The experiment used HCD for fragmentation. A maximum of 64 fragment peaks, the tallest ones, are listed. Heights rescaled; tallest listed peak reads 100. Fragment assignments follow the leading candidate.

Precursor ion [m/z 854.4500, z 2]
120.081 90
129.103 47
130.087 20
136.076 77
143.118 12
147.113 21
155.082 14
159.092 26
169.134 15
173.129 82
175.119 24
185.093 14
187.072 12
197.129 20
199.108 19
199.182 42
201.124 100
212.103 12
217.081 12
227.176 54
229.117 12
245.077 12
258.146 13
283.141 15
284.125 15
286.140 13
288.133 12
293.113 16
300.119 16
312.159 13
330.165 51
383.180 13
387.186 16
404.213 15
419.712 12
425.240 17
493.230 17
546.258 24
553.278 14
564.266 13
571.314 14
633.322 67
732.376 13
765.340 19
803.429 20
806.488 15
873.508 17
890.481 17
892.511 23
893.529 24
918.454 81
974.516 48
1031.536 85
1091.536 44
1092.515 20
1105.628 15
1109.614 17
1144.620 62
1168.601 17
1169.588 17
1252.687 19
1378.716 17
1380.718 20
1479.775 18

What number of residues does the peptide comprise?
Residue count: 15.

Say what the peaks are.
y1-H2O (129.10), y1-NH3 (130.09), Y immonium (136.08), y1 (147.11), a2 (173.13), internal DA (187.07), internal LL-CO (199.18), b2 (201.12), internal LL (227.18), internal LD (229.12), y2-H2O (258.15), internal DAV (286.14), internal EY (293.11), b3-H2O (312.16), b3 (330.17), y3-NH3 (387.19), y3 (404.21), b4 (493.23), b5-H2O (546.26), b5 (564.27), y5 (633.32), y7 (803.43), y8 (918.45), y9 (1031.54), y10 (1144.62), y12 (1378.72)

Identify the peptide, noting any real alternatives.
1) SLEYALLDAVTQQEK [99%]

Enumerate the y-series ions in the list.
y1, y3, y5, y7, y8, y9, y10 and y12.

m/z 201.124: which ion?
It is b2 at m/z 201.124: the first 2 residues (SL), charge 1+.

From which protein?
NHL repeat-containing protein 2 (NHLRC2, Q8NBF2), residues 20 to 34.

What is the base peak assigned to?
That peak, m/z 201.124, is b2: the first 2 residues (SL), charge 1+.